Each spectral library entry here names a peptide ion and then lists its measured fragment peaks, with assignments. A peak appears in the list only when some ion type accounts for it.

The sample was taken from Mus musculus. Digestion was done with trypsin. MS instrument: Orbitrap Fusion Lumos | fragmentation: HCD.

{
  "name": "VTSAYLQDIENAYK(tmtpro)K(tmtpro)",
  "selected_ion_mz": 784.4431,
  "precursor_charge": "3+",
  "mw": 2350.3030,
  "MZ": [136.076, 173.129, 183.113, 201.123, 235.108, 242.114, 242.150, 244.093, 249.160, 260.124, 270.145, 277.155, 288.156, 304.129, 305.215, 322.140, 331.198, 341.182, 357.177, 359.193, 423.188, 435.224, 442.315, 451.320, 494.261, 504.246, 522.257, 523.847, 559.365, 616.387, 672.400, 680.908, 737.451, 737.952, 794.964, 795.466, 850.483, 858.994, 859.495, 883.624, 915.536, 916.037, 997.068, 997.569, 1046.685, 1231.766],
  "intensity": [96, 38, 31, 52, 22, 46, 18, 28, 22, 34, 69, 22, 13, 13, 25, 53, 14, 53, 34, 23, 28, 16, 37, 79, 21, 14, 15, 59, 43, 66, 16, 100, 70, 70, 81, 93, 57, 71, 90, 21, 55, 70, 22, 35, 22, 12],
  "ion": ["immonium Y", "a2", "b2-H2O", "b2", "int(AY)", "int(TSA-H2O)", "int(LQ)", "int(QD)", "int(YL-CO)", "int(TSA)", "b3-H2O", "int(YL)", "b3", "int(SAY-H2O)", "tag ion", "int(SAY)", "a4", "b4-H2O", "int(LQD)", "b4", "int(TSAY)", "int(SAYL)", "y2(2+)", "y1", "a5", "b5-H2O", "b5", "y3(2+)", "y4(2+)", "y5(2+)", "y6-NH3(2+)", "y6(2+)", "y7(2+)", "y7(2+) M+1", "y8(2+)", "y8(2+) M+1", "y9-NH3(2+)", "y9(2+)", "y9(2+) M+1", "y2", "y10(2+)", "y10(2+) M+1", "y11(2+)", "y11(2+) M+1", "y3", "y5"]
}
ID confidence: 0.99

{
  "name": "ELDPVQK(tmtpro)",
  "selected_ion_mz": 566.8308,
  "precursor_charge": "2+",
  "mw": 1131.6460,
  "MZ": [101.071, 102.055, 169.134, 185.092, 197.129, 213.087, 215.139, 225.124, 228.135, 243.135, 305.215, 312.156, 325.187, 326.171, 340.151, 358.161, 379.741, 388.254, 437.204, 445.766, 451.320, 536.272, 561.369, 562.353, 579.379, 678.448, 775.501, 890.530],
  "intensity": [3, 2, 57, 6, 38, 11, 15, 14, 3, 3, 6, 9, 8, 1, 11, 3, 7, 30, 7, 3, 68, 2, 10, 38, 100, 25, 30, 5],
  "ion": ["immonium Q", "a1", "int(PV-CO)", "int(DP-CO)", "int(PV)", "int(DP)", "a2", "b2-H2O", "int(VQ)", "b2", "tag ion", "int(DPV)", "int(PVQ)", "int(LDP)", "b3-H2O", "b3", "y4-NH3(2+)", "y4(2+)", "b4-H2O", "y5(2+)", "y1", "b5-H2O", "y2-H2O", "y2-NH3", "y2", "y3", "y4", "y5"]
}
ID confidence: 0.99

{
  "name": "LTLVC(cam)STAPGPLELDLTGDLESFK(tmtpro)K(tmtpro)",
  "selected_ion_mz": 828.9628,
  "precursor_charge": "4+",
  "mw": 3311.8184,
  "MZ": [155.081, 183.149, 187.144, 197.128, 201.124, 211.144, 215.139, 229.118, 252.134, 268.165, 274.103, 305.215, 310.212, 328.222, 340.187, 365.219, 427.291, 442.315, 451.320, 494.261, 515.850, 559.365, 568.298, 607.345, 614.881, 623.886, 680.426, 737.942, 766.453, 807.972, 816.976, 846.440, 873.515, 931.032, 987.580, 1000.516, 1052.094],
  "intensity": [14, 16, 13, 14, 14, 10, 19, 9, 9, 9, 9, 18, 43, 9, 23, 22, 11, 22, 53, 39, 34, 56, 11, 16, 12, 51, 42, 31, 100, 9, 76, 19, 25, 33, 15, 11, 9],
  "ion": ["int(PG)", "int(PL-CO)", "a2", "b2-H2O", "int(LD-CO)", "int(PL)", "b2", "int(LD)", "int(PGP)", "int(GPL)", "int(TGD)", "tag ion", "b3-H2O", "b3", "int(PLE)", "int(PGPL)", "b4", "y2(2+)", "y1", "int(PGPLE)", "y3(2+)", "y4(2+)", "int(PLELD)", "int(PGPLEL)", "y5-H2O(2+)", "y5(2+)", "y6(2+)", "y7(2+)", "y8(2+)", "y9-H2O(2+)", "y9(2+)", "b8", "y10(2+)", "y11(2+)", "y12(2+)", "b10", "y13(2+)"]
}
ID confidence: 0.99

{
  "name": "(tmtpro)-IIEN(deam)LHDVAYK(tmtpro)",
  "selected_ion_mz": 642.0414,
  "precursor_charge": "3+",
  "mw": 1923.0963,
  "MZ": [110.071, 136.076, 251.150, 253.093, 305.214, 352.162, 366.177, 390.303, 418.299, 423.199, 451.320, 465.246, 481.206, 513.301, 518.792, 531.383, 561.811, 570.815, 575.333, 614.384, 620.350, 655.870, 660.426, 685.421, 775.453, 784.490, 860.541, 882.484, 888.538, 899.518, 1036.581, 1140.625],
  "intensity": [50, 7, 9, 29, 12, 6, 13, 8, 26, 6, 55, 4, 6, 21, 17, 17, 10, 100, 5, 52, 17, 12, 22, 64, 62, 33, 4, 4, 57, 33, 6, 4],
  "ion": ["immonium H", "immonium Y", "int(LH)", "int(HD)", "tag ion", "int(HDV)", "int(N(deam)LH)", "a1", "b1", "int(HDVA)", "y1", "y9(3+)", "int(N(deam)LHD)", "b6(2+)", "y6(2+)", "b2", "b7-H2O(2+)", "b7(2+)", "y7(2+)", "y2", "b8(2+)", "b9(2+)", "b3", "y3", "b4", "y4", "a5", "y5-NH3", "b5", "y5", "y6", "b7"]
}
ID confidence: 0.99

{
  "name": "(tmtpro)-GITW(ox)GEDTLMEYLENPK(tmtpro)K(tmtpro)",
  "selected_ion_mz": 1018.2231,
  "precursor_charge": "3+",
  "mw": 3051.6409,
  "MZ": [136.076, 305.214, 362.236, 374.173, 451.321, 475.320, 490.841, 548.372, 576.367, 778.444, 964.503, 980.679, 1079.535, 1094.721, 1180.583, 1223.764, 1293.659],
  "intensity": [28, 54, 37, 24, 81, 94, 54, 24, 53, 40, 51, 100, 29, 34, 72, 27, 40],
  "ion": ["immonium Y", "tag ion", "b1", "int(LME)", "y1", "b2", "y3(2+)", "a3", "b3", "b4", "b6", "y3", "b7", "y4", "b8", "y5", "b9"]
}
ID confidence: 0.90

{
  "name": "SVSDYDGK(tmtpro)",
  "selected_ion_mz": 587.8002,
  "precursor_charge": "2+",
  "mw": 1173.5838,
  "MZ": [136.076, 159.113, 175.071, 187.108, 203.066, 251.103, 256.129, 274.140, 279.098, 284.124, 302.135, 305.214, 336.119, 348.120, 366.129, 371.156, 389.167, 393.720, 394.125, 451.320, 481.157, 508.342, 605.357, 623.369, 768.421, 786.432, 901.458, 970.479, 988.491],
  "intensity": [50, 100, 6, 49, 17, 14, 4, 7, 16, 2, 2, 8, 2, 3, 5, 6, 7, 2, 3, 23, 5, 99, 9, 89, 3, 29, 13, 4, 22],
  "ion": ["immonium Y", "a2", "int(SD-CO)", "b2", "int(SD)", "int(DY-CO)", "b3-H2O", "b3", "int(DY)", "int(VSD-H2O)", "int(VSD)", "tag ion", "int(YDG)", "int(SDY-H2O)", "int(SDY)", "b4-H2O", "b4", "y4(2+)", "int(DYD)", "y1", "int(SDYD)", "y2", "y3-H2O", "y3", "y4-H2O", "y4", "y5", "y6-H2O", "y6"]
}
ID confidence: 0.99